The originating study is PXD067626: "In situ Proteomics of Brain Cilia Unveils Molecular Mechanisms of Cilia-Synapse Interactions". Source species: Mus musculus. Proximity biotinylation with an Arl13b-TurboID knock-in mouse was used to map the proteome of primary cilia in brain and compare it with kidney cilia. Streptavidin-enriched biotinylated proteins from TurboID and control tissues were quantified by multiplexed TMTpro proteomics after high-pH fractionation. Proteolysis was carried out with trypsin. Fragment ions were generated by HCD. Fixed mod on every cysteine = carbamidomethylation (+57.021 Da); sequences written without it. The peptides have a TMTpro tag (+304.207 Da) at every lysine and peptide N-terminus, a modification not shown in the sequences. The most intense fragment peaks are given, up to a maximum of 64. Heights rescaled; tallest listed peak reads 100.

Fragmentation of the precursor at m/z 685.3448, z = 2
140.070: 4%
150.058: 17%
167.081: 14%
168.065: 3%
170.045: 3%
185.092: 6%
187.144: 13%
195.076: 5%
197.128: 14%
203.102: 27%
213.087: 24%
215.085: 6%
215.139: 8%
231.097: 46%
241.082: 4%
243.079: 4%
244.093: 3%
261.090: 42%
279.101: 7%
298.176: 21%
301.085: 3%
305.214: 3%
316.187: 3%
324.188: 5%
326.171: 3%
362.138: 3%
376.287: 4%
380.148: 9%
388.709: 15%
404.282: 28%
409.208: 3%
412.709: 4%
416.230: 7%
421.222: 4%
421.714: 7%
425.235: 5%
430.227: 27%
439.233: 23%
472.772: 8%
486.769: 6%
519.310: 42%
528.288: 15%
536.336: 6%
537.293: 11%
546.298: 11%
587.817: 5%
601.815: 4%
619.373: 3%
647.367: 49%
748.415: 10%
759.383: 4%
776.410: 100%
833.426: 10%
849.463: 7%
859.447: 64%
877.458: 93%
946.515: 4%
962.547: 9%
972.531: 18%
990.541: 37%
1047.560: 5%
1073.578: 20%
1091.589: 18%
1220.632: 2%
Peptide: VDQETLTEM (prob. 99%)
Elemental formula: C51[13C]7H97N11[15N]2O22S; Theoretical neutral mass: 1368.6767 Da; Protein: LanC-like protein 2 (Lancl2, Q9JJK2); Species: Mus musculus; Measured neutral mass: 1368.675 Da; Stretches of unproven order: none
Peak labels:
140.070: 4% = n/a
150.058: 17% = y(1)+
167.081: 14% = n/a
168.065: 3% = n/a
170.045: 3% = n/a
185.092: 6% = n/a
187.144: 13% = TL-CO internal
195.076: 5% = n/a
197.128: 14% = TL-H2O internal
203.102: 27% = ET-CO internal
213.087: 24% = ET-H2O internal
215.085: 6% = n/a
215.139: 8% = TL internal
231.097: 46% = ET internal
241.082: 4% = n/a
243.079: 4% = n/a
244.093: 3% = DQ internal
261.090: 42% = y(2)-H2O+
279.101: 7% = y(2)+
298.176: 21% = TLT-H2O internal
301.085: 3% = n/a
305.214: 3% = tag ion
316.187: 3% = TLT internal
324.188: 5% = n/a
326.171: 3% = n/a
362.138: 3% = y(3)-H2O+
376.287: 4% = a(1)+
380.148: 9% = y(3)+
388.709: 15% = n/a
404.282: 28% = b(1)+
409.208: 3% = n/a
412.709: 4% = n/a
416.230: 7% = n/a
421.222: 4% = n/a
421.714: 7% = n/a
425.235: 5% = n/a
430.227: 27% = n/a
439.233: 23% = n/a
472.772: 8% = n/a
486.769: 6% = n/a
519.310: 42% = b(2)+
528.288: 15% = n/a
536.336: 6% = n/a
537.293: 11% = n/a
546.298: 11% = n/a
587.817: 5% = n/a
601.815: 4% = n/a
619.373: 3% = a(3)+
647.367: 49% = b(3)+
748.415: 10% = a(4)+
759.383: 4% = b(4)-NH3+
776.410: 100% = b(4)+
833.426: 10% = n/a
849.463: 7% = a(5)+
859.447: 64% = b(5)-H2O+
877.458: 93% = b(5)+
946.515: 4% = n/a
962.547: 9% = a(6)+
972.531: 18% = b(6)-H2O+
990.541: 37% = b(6)+
1047.560: 5% = n/a
1073.578: 20% = b(7)-H2O+
1091.589: 18% = b(7)+
1220.632: 2% = b(8)+